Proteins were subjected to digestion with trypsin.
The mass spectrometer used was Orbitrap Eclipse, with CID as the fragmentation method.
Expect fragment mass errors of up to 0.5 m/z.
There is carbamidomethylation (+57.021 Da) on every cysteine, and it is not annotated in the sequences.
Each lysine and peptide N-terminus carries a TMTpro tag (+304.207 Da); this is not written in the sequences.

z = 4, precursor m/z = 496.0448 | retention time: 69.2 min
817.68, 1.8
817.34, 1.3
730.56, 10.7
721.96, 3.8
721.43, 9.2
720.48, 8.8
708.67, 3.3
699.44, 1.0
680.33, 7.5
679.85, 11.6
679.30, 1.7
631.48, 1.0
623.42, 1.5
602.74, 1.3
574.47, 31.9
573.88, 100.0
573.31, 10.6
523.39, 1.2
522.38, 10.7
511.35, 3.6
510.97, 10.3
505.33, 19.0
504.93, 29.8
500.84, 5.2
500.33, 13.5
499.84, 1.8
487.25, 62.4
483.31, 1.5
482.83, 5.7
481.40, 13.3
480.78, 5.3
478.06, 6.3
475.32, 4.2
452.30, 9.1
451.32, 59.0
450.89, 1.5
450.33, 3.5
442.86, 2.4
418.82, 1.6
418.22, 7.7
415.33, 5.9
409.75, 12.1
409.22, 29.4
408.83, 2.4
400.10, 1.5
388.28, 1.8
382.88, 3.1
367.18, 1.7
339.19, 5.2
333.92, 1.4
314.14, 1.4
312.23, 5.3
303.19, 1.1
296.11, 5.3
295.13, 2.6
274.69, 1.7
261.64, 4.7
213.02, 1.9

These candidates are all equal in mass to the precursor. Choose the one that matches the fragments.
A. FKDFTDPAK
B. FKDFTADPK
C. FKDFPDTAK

FKDFPDTAK, option C.

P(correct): 99%
Assignments: y3^2+ (312.23), y5-18^2+ (409.22), y5^2+ (418.22), b2^2+ (442.86), y1 (451.32), y6-18^2+ (482.83), b3^2+ (500.33), y2-17 (505.33), y8^3+ (510.97), y2 (522.38), y2 M+1 (523.39), b4^2+ (573.88), b6^2+ (679.85), y4-18 (720.48), b7-18^2+ or y4-17 (721.43), b7^2+ (730.56)